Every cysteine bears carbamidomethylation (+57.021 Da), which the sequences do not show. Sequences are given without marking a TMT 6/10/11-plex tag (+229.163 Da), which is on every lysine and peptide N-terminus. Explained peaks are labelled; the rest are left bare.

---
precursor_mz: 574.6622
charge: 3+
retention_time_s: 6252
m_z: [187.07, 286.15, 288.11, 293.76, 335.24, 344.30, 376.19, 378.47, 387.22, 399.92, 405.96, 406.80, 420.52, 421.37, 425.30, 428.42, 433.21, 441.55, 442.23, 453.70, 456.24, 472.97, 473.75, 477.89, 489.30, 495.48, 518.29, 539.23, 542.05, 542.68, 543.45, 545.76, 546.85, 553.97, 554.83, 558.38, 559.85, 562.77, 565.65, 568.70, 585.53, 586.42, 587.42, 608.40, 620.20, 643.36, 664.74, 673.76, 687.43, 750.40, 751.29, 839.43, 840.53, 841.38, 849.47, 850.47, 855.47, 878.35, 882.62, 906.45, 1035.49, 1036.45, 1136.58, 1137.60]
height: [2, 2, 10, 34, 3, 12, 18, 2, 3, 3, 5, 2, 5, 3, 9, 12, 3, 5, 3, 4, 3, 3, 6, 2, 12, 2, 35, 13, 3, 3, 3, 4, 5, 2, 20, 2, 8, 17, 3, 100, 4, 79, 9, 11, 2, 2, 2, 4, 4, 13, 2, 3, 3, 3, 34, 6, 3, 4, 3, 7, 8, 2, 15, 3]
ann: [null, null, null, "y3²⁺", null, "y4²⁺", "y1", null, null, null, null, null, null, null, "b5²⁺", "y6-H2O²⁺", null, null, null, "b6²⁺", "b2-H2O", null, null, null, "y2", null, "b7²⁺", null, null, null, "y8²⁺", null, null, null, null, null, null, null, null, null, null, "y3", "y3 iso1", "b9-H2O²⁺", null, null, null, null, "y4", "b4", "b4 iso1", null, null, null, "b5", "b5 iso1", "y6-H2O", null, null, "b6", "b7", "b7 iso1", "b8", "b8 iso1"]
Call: DEYLVGETPIK - near certain, 99%
Chemical formula: C73[13C]8H130N14[15N]2O24
Theoretical neutral mass: 1720.9653 Da
Error: -0.3 ppm
Matched intensity: 55%
Backbone bonds with an ion: 8 of 10
Protein match: Phosphatidylinositol 4,5-bisphosphate 3-kinase catalytic subunit gamma isoform (PIK3CG, P48736)
Position in protein: 278-288
Stretches of unproven order: D1-Y3

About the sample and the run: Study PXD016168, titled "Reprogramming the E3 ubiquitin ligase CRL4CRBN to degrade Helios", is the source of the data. Taxonomy: Homo sapiens. Conditions of this sample: run type: fraction series; strain: Jurkat; material: cells; health: T-cell acute lymphoblastic leukemia cell line; time: 4 hours; tmt channels: vehicle (DMSO) x3, ALV1 1 µM, ALV2 1 µM; fraction: 5. Digestion was done with trypsin. Which instrument and fragmentation? Orbitrap Fusion Lumos and CID. The fragment scans are low resolution (about ±0.5 m/z).